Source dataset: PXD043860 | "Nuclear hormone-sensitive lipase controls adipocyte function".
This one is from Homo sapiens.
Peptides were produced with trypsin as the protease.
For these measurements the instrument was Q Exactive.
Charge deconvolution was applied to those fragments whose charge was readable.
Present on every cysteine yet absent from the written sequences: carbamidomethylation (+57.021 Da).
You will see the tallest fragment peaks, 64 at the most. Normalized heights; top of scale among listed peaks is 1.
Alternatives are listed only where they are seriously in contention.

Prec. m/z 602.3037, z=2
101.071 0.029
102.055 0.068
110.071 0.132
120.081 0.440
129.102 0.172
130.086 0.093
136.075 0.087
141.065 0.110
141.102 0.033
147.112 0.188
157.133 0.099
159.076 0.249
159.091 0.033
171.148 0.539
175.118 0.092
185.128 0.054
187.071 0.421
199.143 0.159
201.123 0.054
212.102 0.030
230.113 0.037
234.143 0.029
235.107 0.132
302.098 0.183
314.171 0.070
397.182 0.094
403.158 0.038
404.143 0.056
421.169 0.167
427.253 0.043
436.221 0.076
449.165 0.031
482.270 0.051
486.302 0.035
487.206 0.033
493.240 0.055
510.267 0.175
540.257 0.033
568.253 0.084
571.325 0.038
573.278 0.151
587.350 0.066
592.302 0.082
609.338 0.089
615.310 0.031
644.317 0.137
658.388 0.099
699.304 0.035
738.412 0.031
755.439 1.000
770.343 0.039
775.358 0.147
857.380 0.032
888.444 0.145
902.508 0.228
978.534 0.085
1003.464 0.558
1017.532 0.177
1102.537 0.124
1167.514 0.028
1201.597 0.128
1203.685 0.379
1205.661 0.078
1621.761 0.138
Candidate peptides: {"GEDFPANNIVK": "99%"}
Explained intensity: 46%; Protein: Translocon-associated protein subunit alpha (SSR1, P43307); Location: 92-102; Species: Homo sapiens; Precursor neutral mass: 1202.593 Da; Residues the ladder does not order: G1-E2, N7-V10
Annotation:
  147.112 y1 +K
  587.350 y5
  658.388 y6 +A
  755.439 y7 +P
  902.508 y8 +F
  1017.532 y9 +D
  187.071 b2 +GE
  302.098 b3 +D
  449.165 b4 +F
  129.102 y1-H2O
  130.086 y1-NH3
  738.412 y7-NH3
  159.076 a2
  421.169 a4
  397.182 internal PANN
  510.267 internal PANNI
  609.338 internal PANNIV
  102.055 immonium E
  120.081 immonium F